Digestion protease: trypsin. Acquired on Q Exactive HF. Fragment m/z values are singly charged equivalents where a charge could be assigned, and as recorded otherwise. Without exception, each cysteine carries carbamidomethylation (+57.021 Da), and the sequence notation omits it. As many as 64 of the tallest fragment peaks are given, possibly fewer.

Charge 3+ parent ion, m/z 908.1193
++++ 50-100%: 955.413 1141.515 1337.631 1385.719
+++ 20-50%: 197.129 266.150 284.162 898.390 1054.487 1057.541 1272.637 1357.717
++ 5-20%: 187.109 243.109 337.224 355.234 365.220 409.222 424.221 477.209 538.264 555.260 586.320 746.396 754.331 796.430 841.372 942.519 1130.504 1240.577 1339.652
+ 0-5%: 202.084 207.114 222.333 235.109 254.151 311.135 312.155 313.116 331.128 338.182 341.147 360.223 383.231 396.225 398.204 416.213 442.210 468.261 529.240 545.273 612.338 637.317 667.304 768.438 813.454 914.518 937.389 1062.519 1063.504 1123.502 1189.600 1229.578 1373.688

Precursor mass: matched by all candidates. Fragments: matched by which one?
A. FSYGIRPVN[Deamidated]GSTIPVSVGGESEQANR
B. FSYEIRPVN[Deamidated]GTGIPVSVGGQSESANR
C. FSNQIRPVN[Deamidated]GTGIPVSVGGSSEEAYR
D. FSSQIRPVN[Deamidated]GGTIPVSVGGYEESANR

Which one? C, FSNQIRPVN[Deamidated]GTGIPVSVGGSSEEAYR.

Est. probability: 0.99
Identified fragments: internal VS 187.109; internal PV 197.129; internal SN 202.084; a2+ 207.114; b2+ 235.109; internal NQ 243.109; internal PVS-H2O 266.150; internal PVS 284.162; internal PVN[Deamidated] 312.155; internal N[Deamidated]GTG 331.128; y2+ 338.182; internal PVSV 383.231; y3+ 409.222; internal RPVN[Deamidated] 468.261; b4+ 477.209; y4+ 538.264; y5+ 667.304; b6+ 746.396; y6+ 754.331; y7+ 841.372; y8+ 898.390; a8+ 914.518; y9-H2O+ 937.389; b8+ 942.519; y9+ 955.413; y10+ 1054.487; b9+ 1057.541; y11-H2O+ 1123.502; y11+ 1141.515; y12+ 1240.577; b12+ 1272.637; y13+ 1337.631; a13+ 1357.717; b13+ 1385.719